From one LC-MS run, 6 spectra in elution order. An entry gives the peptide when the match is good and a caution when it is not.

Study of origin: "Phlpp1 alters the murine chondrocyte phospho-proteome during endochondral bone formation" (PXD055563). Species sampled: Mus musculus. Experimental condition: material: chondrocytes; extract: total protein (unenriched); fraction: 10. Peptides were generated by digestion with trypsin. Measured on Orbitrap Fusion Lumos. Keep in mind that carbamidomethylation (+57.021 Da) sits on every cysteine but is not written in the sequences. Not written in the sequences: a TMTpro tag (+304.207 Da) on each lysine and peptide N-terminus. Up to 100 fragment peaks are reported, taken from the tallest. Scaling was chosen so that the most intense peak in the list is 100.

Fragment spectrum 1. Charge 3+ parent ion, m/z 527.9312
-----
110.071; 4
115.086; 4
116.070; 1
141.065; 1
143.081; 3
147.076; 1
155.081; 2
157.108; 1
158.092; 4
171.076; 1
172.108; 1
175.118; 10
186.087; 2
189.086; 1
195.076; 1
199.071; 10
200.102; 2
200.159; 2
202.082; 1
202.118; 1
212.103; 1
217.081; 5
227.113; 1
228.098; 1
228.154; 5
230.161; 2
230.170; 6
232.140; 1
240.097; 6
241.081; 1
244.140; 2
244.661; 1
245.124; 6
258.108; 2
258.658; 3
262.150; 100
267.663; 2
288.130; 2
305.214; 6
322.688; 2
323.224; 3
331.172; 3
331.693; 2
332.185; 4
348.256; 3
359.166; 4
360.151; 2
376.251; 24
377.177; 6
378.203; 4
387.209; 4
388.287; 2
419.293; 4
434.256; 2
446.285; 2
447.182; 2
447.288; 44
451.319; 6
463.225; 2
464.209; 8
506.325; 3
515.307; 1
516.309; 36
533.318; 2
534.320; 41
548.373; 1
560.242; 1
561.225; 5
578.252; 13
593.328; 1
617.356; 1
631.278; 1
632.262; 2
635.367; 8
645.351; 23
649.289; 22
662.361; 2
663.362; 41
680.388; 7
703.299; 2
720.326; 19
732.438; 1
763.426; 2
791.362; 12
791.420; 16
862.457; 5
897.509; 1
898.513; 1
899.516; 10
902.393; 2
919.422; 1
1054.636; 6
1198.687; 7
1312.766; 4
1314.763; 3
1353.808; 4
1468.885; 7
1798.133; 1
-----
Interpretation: AASEQAAANSN(deam)SR [almost certain]
Calculated monoisotopic mass: 1580.7715 Da | Explained intensity: 79% | Protein match: Lipase maturation factor 2 (Lmf2, Q8C3X8)
Identified fragments: internal AA-CO (115.086), internal AA (143.081), y1-H2O (157.108), y1-NH3 (158.092), internal QA-CO (172.108), y1 (175.118), internal AN (186.087), internal SE-CO (189.086), internal SE-H2O (199.071), internal QA (200.102), internal NS (202.082), internal SE (217.081), internal EQ-H2O (240.097), y2-H2O (244.140), y2-NH3 (245.124), internal EQ (258.108), y2 (262.150), cleaved tag (305.214), a1 (348.256), y3-H2O (359.166), y3-NH3 (360.151), b1 (376.251), y3 (377.177), a2 (419.293), y4-NH3 (447.182), b2 (447.288), y4 (464.209), a3 (506.325), b3-H2O (516.309), b3 (534.320), y5-H2O (560.242), y5-NH3 (561.225), y5 (578.252), y6-H2O (631.278), y6-NH3 (632.262), a4 (635.367), b4-H2O (645.351), y6 (649.289), b4 (663.362), y7-NH3 (703.299), y7 (720.326), a5 (763.426), y8 (791.362), b5 (791.420), b6 (862.457), y9-NH3 (902.393), y9 (919.422)

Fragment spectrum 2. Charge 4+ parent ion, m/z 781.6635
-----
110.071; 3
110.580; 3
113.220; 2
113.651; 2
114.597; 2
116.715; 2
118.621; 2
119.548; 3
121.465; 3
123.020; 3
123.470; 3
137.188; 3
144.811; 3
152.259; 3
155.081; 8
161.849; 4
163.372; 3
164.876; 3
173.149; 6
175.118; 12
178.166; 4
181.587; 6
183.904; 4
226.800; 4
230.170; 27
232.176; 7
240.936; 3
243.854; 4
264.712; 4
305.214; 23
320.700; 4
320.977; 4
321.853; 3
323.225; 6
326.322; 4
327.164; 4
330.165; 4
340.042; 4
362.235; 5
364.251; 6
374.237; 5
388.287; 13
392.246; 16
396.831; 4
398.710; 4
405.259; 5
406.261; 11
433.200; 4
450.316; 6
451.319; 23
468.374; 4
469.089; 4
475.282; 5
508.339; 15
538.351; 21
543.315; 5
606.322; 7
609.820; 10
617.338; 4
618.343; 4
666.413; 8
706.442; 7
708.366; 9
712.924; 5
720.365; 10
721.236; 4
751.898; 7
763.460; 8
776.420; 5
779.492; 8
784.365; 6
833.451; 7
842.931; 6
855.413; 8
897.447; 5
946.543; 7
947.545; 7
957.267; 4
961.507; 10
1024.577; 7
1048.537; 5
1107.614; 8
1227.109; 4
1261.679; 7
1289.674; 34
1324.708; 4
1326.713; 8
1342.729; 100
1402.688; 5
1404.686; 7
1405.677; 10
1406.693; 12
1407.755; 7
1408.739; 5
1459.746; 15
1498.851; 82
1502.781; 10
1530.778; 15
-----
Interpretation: GDRGETGALGAP(ox)GAPGPP(ox)GSPGPAGPTGK [less likely]; GDRGETGALGAP(ox)GAPGPPGSPGP(ox)AGPTGK [less likely]
The fragments leave the site open.
Identified fragments for the leading candidate: cleaved tag (305.214), internal AGPT (327.164), b1 (362.235), y1 (451.319), y2 (508.339), y9^2 (543.315), b10^2 (609.820), y4 (706.442), y5 (763.460), b16^2 (842.931), b8 (1048.537), a11 (1261.679), b11 (1289.674), y12-H2O (1324.708), y12 (1342.729), b13 (1459.746), a14 (1502.781), b14 (1530.778)

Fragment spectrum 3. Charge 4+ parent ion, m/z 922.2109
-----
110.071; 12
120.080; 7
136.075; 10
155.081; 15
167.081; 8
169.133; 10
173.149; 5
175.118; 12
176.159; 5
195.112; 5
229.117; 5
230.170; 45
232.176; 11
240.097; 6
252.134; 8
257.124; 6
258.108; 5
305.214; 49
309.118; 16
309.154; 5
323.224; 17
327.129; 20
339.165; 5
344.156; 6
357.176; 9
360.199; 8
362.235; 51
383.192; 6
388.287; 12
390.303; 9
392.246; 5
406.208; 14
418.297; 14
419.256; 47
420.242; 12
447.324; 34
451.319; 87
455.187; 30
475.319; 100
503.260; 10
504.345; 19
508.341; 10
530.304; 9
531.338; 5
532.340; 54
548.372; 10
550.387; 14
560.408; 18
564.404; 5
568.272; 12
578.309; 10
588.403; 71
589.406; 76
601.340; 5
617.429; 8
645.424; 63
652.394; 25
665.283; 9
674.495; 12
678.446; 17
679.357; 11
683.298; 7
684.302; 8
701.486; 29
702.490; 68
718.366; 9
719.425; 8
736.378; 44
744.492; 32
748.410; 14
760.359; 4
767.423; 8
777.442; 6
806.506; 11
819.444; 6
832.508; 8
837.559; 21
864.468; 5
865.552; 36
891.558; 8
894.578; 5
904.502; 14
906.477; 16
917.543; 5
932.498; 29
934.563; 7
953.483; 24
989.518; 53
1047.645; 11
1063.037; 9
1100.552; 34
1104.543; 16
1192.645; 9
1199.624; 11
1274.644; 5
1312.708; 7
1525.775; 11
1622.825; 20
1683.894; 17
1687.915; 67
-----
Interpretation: no reliable match

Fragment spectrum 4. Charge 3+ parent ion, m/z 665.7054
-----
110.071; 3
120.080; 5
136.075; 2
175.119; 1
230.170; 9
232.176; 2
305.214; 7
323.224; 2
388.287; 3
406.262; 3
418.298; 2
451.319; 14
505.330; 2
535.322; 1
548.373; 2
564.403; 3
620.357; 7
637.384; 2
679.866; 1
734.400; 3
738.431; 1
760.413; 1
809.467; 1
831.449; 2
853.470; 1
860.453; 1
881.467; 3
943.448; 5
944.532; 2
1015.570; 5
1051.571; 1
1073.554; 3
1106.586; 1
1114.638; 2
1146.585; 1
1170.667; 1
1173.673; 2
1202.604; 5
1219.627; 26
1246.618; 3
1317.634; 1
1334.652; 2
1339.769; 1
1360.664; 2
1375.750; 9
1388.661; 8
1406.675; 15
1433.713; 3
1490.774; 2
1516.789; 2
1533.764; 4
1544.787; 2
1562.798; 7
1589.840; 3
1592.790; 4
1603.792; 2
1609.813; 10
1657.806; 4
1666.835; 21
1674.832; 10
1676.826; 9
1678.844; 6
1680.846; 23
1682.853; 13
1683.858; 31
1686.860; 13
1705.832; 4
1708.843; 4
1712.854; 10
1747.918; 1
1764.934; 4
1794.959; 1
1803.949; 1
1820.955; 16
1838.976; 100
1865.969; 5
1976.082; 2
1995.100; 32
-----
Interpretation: TVDNFVALATGEK, carrying a sodium ion in place of a proton (+21.982 Da) at an undetermined site [about even]
Identified fragments: Imm-F (120.080), cleaved tag (305.214), b1 (406.262), y1 (451.319), b2 (505.330), b3 (620.357), y10-NH3^2 (679.866), b4 (734.400), y4 (760.413), y5 (831.449), a5 (853.470), b5 (881.467), y6 (944.532), y7 (1015.570), b7 (1051.571), y8 (1114.638), y10 (1375.750), y11 (1490.774), a12 (1516.789), b12 (1544.787), y12 (1589.840), precursor (1995.100)

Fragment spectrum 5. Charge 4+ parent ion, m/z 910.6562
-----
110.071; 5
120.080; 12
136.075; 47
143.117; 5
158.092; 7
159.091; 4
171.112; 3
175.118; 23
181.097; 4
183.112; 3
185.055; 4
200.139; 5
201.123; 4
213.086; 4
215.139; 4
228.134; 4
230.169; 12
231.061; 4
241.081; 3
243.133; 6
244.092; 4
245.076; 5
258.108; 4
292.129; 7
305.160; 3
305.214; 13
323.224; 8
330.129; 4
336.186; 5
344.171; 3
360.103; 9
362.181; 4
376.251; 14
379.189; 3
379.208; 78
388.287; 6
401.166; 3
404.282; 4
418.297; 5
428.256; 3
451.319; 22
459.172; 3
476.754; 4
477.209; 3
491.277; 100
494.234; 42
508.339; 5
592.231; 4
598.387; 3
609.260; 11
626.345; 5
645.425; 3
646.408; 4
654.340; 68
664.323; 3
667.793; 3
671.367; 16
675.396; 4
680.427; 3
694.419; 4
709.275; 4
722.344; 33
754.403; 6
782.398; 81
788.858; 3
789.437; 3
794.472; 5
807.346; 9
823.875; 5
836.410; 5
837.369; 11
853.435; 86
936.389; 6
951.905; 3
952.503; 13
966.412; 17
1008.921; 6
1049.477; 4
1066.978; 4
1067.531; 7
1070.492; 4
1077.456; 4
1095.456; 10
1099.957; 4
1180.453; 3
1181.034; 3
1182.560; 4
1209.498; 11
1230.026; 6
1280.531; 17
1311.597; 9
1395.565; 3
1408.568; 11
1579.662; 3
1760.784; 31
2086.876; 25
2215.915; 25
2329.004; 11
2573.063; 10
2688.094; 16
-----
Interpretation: ADYQAVDDEIEANIEEIDANEEDIDDGFR with a sodium ion in place of a proton (+21.982 Da) (unlocalised) [highly likely]
Identified fragments: Imm-F (120.080), Imm-Y (136.075), internal AV-CO (143.117), y1-NH3 (158.092), internal AV (171.112), y1 (175.118), internal NI-CO (200.139), internal EI-CO (215.139), internal NI (228.134), internal DD (231.061), internal EI (243.133), internal NE (244.092), internal DE (245.076), internal YQ (292.129), y2-NH3 (305.160), cleaved tag (305.214), internal VDD (330.129), internal DDE (360.103), y3-NH3 (362.181), b1 (376.251), y3 (379.208), internal AVDD (401.166), internal VDDE (459.172), y4-NH3 (477.209), b2 (491.277), y4 (494.234), y5-NH3 (592.231), y5 (609.260), a3 (626.345), b3 (654.340), y6 (722.344), a4 (754.403), b4 (782.398), b5-NH3 (836.410), y7 (837.369), b5 (853.435), b6 (952.503), y8 (966.412), b7 (1067.531), y9 (1095.456), y19-NH3^2 (1099.957), b8 (1182.560), y10 (1209.498), y11 (1280.531), b9 (1311.597), y12 (1395.565), b13 (1760.784), y19 (2215.915), y20 (2329.004), y22 (2573.063), y23 (2688.094)

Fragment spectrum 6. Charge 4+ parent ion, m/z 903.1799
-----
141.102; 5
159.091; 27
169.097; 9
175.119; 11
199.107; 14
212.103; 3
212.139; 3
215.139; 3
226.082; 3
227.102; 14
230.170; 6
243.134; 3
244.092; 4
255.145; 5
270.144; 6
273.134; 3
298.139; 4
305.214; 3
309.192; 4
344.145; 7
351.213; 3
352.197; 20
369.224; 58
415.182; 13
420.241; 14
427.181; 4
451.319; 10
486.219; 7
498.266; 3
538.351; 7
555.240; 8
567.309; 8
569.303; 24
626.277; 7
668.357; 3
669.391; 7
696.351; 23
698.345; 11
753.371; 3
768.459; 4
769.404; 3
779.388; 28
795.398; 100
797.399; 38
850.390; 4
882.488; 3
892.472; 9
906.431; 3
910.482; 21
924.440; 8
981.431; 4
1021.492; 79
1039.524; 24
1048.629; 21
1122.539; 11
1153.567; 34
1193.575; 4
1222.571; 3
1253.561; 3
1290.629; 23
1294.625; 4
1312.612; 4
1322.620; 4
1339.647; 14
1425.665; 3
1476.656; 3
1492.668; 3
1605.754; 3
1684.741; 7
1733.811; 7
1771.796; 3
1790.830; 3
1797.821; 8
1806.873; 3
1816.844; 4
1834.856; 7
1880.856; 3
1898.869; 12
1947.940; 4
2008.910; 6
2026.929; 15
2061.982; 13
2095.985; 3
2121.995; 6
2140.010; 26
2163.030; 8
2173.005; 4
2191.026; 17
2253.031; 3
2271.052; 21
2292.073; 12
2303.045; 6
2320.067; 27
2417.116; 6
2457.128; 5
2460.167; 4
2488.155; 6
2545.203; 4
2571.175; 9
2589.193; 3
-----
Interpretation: DFETLENWMLQTLNEEPATPEPEAEPPR, carrying a sodium ion in place of a proton (+21.982 Da) at an undetermined site [highly likely]
Protein match: Thioredoxin domain-containing protein 5 (Txndc5, Q91W90)
Identified fragments: internal PA-CO (141.102), Imm-W (159.091), internal PA (169.097), y1 (175.119), internal TP (199.107), internal TL (215.139), internal EN-H2O (226.082), internal EP (227.102), internal LE (243.134), internal EN (244.092), y2-NH3 (255.145), internal PAT (270.144), internal EPA (298.139), cleaved tag (305.214), y3-H2O (351.213), y3-NH3 (352.197), y3 (369.224), b1 (420.241), internal EPEA (427.181), y4 (498.266), b2 (567.309), y5 (569.303), a3 (668.357), b3 (696.351), y6 (698.345), a4 (769.404), b4-H2O (779.388), y7 (795.398), b4 (797.399), a5 (882.488), b5-H2O (892.472), y8-H2O (906.431), b5 (910.482), y8 (924.440), y9 (1021.492), b6 (1039.524), y10 (1122.539), b7 (1153.567), y11 (1193.575), y12 (1290.629), b8-NH3 (1322.620), b8 (1339.647), y15 (1684.741), y16 (1797.821), y17-H2O (1880.856), y17 (1898.869), y18-H2O (2008.910), y18 (2026.929), y19-H2O (2121.995), y19 (2140.010), a15 (2163.030), b15-H2O (2173.005), b15 (2191.026), y20-H2O (2253.031), y20 (2271.052), a16 (2292.073), b16-NH3 (2303.045), b16 (2320.067), b17 (2417.116), y21 (2457.128), a18 (2460.167), b18 (2488.155), y22 (2571.175), b19 (2589.193)